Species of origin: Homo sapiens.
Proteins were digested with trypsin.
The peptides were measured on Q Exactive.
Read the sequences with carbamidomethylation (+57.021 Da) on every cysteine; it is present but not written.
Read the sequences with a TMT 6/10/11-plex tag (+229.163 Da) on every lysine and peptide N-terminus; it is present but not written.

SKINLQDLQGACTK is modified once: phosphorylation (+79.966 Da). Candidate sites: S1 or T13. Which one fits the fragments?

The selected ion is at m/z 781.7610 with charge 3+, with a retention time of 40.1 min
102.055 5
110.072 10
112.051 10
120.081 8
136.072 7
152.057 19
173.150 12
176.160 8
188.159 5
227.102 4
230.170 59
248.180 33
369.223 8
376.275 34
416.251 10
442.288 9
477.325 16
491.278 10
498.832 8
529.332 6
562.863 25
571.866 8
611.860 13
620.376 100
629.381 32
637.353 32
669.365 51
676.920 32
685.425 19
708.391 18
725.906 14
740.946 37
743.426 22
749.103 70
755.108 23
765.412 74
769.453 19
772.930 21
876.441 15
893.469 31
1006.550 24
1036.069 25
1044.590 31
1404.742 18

Site = S1; peptide = S[Phospho]KINLQDLQGACTK. The modification must be on S1, not on T13, to fit y3+ at 637.353, b7++ at 669.365 and y5+ at 765.412.

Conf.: 0.99
Annotation:
376.275	y1+
477.325	y2+
637.353	y3+
708.391	y4+
765.412	y5+
893.469	y6+
1006.550	y7+
491.278	b4++
669.365	b7++
725.906	b8++
876.441	y6-NH3+
442.288	b4-H3PO4++
498.832	b5-H3PO4++
562.863	b6-H3PO4++
620.376	b7-H3PO4++
676.920	b8-H3PO4++
740.946	b9-H3PO4++
769.453	b10-H3PO4++
749.103	precursor-H3PO4+++
230.170	cleaved tag